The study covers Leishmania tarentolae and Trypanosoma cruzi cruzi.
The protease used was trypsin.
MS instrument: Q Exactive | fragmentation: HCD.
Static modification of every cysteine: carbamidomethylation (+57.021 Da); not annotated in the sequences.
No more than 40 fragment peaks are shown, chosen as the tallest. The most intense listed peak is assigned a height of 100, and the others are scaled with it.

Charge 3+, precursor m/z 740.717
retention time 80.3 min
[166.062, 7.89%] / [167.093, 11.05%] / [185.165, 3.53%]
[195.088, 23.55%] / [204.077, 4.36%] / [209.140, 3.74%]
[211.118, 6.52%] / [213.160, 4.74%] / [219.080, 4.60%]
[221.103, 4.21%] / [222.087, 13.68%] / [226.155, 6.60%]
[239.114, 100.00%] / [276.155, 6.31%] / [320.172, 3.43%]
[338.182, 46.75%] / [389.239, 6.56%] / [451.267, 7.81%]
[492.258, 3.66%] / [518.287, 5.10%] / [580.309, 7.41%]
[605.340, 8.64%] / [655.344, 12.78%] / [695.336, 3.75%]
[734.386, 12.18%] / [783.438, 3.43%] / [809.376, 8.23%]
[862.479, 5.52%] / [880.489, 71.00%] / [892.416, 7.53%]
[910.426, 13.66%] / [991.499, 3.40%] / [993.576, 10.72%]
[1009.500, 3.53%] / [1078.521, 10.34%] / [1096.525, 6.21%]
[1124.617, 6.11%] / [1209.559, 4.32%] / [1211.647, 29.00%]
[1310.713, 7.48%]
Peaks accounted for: 276.155 y2 | 389.239 y3 | 518.287 y4 | 655.344 y5 | 783.438 y6 | 880.489 y7 | 993.576 y8 | 1124.617 y9 | 1211.647 y10 | 1310.713 y11 | 239.114 b2 | 338.182 b3 | 451.267 b4 | 580.309 b5 | 695.336 b6 | 809.376 b7 | 910.426 b8 | 1009.500 b9 | 1096.525 b10 | 862.479 y7-18 | 221.103 b2-18 | 320.172 b3-18 | 892.416 b8-18 | 1078.521 b10-18 | 1209.559 b11-18 | 211.118 a2 | 185.165 VL-28 internal | 213.160 VL internal | 219.080 SM internal | 226.155 PK internal | 492.258 PKHE internal | 605.340 PKHEL internal | 734.386 PKHELE internal
Sequence: THVLEDNTVSMIPKHELEK - 0.99
Backbone bonds with an ion: 16 of 18
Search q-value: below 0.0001
Protein match: Uncharacterized protein (LtaPh_1507700, A0A640KDV4)
Residues: 72-90
Stretches of unproven order: T1-H2, E18-K19